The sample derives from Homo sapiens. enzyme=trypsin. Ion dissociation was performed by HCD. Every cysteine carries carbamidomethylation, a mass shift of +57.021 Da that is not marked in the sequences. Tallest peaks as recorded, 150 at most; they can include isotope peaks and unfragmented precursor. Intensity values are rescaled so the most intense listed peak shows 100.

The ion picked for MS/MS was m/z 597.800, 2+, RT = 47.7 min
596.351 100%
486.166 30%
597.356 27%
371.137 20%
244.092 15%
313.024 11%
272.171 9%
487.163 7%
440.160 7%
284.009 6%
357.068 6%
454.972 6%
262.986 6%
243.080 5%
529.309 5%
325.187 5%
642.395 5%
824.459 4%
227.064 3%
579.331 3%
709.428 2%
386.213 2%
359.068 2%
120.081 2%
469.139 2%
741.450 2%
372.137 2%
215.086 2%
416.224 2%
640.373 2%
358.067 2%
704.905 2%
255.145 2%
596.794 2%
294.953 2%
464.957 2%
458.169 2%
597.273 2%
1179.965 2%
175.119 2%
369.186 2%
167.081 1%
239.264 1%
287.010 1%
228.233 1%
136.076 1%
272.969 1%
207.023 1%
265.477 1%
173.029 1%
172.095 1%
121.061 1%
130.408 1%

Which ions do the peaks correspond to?
y1 +R (175.119), y2 +P (272.171), y3 +N (386.213), y6 +IPI (709.428), y7 +D (824.459), b2 +(pyro)-QM (243.080), b3 +Q (371.137), b4 +D (486.166), y2-NH3 (255.145), y3-NH3 (369.186), b4-NH3 (469.139), a2 (215.086), a4 (458.169), internal-QD (244.092), internal-PIN (325.187), b3 M+1 (372.137)

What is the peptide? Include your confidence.
(pyro)-QMQDIPINPR
Match confidence: very high

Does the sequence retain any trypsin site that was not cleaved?
No missed cleavages.

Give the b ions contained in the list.
b2, b3 and b4.

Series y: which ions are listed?
y1, y2, y3, y6 and y7.

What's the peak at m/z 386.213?
Identity of m/z 386.213: y3 - the last 3 residues (NPR), charge 1+.